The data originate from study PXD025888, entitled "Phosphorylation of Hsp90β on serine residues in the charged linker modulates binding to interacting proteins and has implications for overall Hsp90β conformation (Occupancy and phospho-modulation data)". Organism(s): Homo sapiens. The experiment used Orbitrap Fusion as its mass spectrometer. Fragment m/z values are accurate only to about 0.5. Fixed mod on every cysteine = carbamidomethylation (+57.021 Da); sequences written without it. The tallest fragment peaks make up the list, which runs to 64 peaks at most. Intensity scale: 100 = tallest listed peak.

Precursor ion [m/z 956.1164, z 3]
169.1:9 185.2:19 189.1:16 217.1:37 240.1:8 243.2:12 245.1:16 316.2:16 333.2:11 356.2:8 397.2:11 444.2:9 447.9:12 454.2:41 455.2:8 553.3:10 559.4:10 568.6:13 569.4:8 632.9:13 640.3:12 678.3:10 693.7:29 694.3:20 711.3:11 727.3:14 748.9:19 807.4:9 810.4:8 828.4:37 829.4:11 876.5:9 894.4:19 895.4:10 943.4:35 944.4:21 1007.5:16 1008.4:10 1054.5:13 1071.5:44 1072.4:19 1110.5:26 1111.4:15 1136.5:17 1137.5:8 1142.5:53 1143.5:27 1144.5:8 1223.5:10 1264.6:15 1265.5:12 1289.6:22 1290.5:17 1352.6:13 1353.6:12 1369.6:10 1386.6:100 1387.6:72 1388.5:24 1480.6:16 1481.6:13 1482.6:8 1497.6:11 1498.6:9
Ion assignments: y13 at 1386.6; y13 13C at 1387.6; y11 at 1142.5; y10 at 1071.5; y4 at 454.2; b2 at 217.1; y8 at 828.4; y9 at 943.4; y13++ at 693.7; y11 13C at 1143.5; b10 at 1110.5; y12 at 1289.6; y9 13C at 944.4; y10 13C at 1072.4; b8 at 894.4; y14-H2O++ at 748.9; y1 at 185.2; y12 13C at 1290.5; a2 at 189.1; b13 at 1480.6; b10 13C at 1111.4; y7 at 727.3; b12 at 1352.6; y10-NH3 at 1054.5; b13 13C at 1481.6; y6 at 640.3; b8++ at 447.9; b12 13C at 1353.6; y8 13C at 829.4; y3 at 397.2; y5 at 553.3; y13-NH3 at 1369.6; b6 at 678.3; b8 13C at 895.4; b11 at 1223.5; b7 at 807.4; b8-H2O at 876.5; y8-H2O at 810.4; y4 13C at 455.2
First choice: SEPVK(+8)EESSELEQPFAQDTSSVGPDR(+10)
Conf.: firm, 99%
Runners-up: none
Modifications: a heavy SILAC label on K5 and a heavy SILAC label on R26
Elemental formula: C107[13C]12H186N26[15N]6O49
Precursor error: +0.1 ppm
Explained intensity: 75%
Precursor neutral mass: 2865.327 Da